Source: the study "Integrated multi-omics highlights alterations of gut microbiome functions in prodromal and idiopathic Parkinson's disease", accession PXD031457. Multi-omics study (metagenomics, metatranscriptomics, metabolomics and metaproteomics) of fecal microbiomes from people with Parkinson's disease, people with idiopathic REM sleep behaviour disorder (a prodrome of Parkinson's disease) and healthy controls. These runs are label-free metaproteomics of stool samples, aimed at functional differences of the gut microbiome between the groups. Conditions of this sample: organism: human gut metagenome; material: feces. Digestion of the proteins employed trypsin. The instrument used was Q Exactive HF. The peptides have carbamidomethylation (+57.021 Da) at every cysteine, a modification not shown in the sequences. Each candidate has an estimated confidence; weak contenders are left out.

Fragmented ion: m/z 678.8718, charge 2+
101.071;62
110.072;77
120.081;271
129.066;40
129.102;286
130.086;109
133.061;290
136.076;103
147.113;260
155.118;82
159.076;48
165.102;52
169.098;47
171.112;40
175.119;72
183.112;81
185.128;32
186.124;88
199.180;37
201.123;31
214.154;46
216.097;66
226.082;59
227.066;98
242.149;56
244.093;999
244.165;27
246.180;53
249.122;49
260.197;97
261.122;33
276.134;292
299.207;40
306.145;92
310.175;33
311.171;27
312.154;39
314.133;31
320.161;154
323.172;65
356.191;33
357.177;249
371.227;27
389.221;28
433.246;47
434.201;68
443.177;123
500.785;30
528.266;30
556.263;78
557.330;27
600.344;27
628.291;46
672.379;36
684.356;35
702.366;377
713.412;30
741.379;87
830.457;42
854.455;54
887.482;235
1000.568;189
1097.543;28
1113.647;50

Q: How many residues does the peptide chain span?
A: The peptide has 12 residues.

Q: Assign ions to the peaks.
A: imm. Q at 101.071; y1-H2O at 129.102; y1-NH3 at 130.086; y1 at 147.113; int. LG at 171.112; int. GK at 186.124; int. QI-CO at 214.154; a2 at 216.097; b2-H2O at 226.082; b2-NH3 at 227.066; int. QI at 242.149; b2 at 244.093; y2 at 260.197; int. LGK at 299.207; int. PSE at 314.133; b3 at 357.177; y3-H2O at 371.227; int. PSEE at 443.177; y9++ at 500.785; int. PSEEI at 556.263; y10++ at 557.330; y6-H2O at 684.356; y6 at 702.366; y7 at 830.457; y8 at 887.482; y9 at 1000.568; b10 at 1097.543; y10 at 1113.647

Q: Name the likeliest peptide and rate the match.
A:
1. DQILGKPSEEIK, firm